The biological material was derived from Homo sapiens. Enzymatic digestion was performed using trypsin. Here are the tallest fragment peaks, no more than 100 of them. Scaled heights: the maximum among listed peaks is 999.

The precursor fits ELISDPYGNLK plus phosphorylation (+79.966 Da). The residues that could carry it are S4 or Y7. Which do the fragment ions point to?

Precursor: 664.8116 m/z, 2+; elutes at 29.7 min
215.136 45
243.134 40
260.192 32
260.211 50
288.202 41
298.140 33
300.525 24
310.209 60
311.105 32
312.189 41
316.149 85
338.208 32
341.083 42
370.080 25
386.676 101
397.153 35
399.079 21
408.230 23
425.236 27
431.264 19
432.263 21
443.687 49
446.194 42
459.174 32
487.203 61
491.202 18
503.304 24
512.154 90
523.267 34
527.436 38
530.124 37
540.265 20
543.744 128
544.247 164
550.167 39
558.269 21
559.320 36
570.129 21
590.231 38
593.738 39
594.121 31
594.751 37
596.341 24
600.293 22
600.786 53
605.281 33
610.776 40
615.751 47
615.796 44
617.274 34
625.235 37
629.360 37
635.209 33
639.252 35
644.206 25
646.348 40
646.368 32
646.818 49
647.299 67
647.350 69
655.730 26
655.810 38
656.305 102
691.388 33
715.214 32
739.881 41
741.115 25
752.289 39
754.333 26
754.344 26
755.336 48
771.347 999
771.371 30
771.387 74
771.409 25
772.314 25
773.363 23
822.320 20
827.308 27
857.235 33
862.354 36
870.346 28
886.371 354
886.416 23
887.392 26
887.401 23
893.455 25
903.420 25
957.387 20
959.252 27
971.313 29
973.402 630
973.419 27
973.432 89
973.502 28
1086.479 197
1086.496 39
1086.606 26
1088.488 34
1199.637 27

On the basis of y7++ at 443.687, y6+ at 771.347 and y7+ at 886.371, the site that fits is Y7, not S4. The modification resides on Y7; written in full, ELISDPY(+79.97)GNLK.

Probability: 0.99
Peak identities:
a2+ 215.14
b2+ 243.13
y2+ 260.19
int ISD-H2O 298.14
int ISD 316.15
b3-H2O+ 338.21
b4-H2O+ 425.24
y4+ 431.26
y7++ 443.69
y8++ 487.20
int PY(+79.97)GN 512.15
b5-H2O+ 540.27
y9++ 543.74
y9++ isotope 544.25
b5+ 558.27
y10++ 600.29
int PY(+79.97)GNL 625.24
precursor-H2O++ 655.81
precursor-NH3++ 656.31
y6+ 771.35
y7+ 886.37
y8+ 973.40
y9+ 1086.48